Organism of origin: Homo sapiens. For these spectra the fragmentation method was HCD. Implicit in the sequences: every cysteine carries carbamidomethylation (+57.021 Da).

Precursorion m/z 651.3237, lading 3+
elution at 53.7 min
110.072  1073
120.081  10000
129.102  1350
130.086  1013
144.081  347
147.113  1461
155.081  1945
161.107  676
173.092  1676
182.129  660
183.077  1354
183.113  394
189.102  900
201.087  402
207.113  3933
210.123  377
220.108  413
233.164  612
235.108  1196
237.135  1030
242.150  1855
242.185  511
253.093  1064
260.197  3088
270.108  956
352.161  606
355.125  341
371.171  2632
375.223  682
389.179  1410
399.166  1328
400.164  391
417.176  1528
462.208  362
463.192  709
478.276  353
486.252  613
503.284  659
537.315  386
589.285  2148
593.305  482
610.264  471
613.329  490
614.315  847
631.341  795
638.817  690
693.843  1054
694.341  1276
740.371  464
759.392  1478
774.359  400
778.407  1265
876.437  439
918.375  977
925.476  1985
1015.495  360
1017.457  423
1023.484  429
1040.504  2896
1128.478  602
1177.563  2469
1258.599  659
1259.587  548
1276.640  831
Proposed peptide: EASFLQVHDFFQQDLK, 99%
Elemental formula: C90H130N22O27 | Theoretical neutral mass: 1950.9476 Da | Precursor error: +0.9 ppm | Bonds covered: 12 of 15 | Source protein: Voltage-dependent calcium channel gamma-4 subunit (CACNG4, Q9UBN1) | Protein positions: 297-312 | Species: Homo sapiens | Residues the ladder does not order: E1-A2, S3-F4, L5-Q6
What each peak is: imm. F 120.081; internal SF-CO 207.113; y2 260.197; y8 1040.504; y9 1177.563; y9^2 589.285; y7 925.476; internal LQ 242.150; a2 173.092; b4-H2O 417.176; y12^2 759.392; y1 147.113; b2-H2O 183.077; y1-H2O 129.102; y11-NH3^2 694.341; y6 778.407; internal SF 235.108; imm. H 110.072; internal HD 253.093; y11-H2O^2 693.843; internal VH 237.135; y1-NH3 130.086; b3-H2O 270.108; y5-NH3 614.315; y10 1276.640; y5 631.341; y10^2 638.817; y3 375.223; y4 503.284; y4-NH3 486.252; internal VHD 352.161; y2-H2O 242.185; y5-H2O 613.329; y14^2 876.437; y8-NH3 1023.484; b2 201.087; internal HDF 400.164; internal LQVH 478.276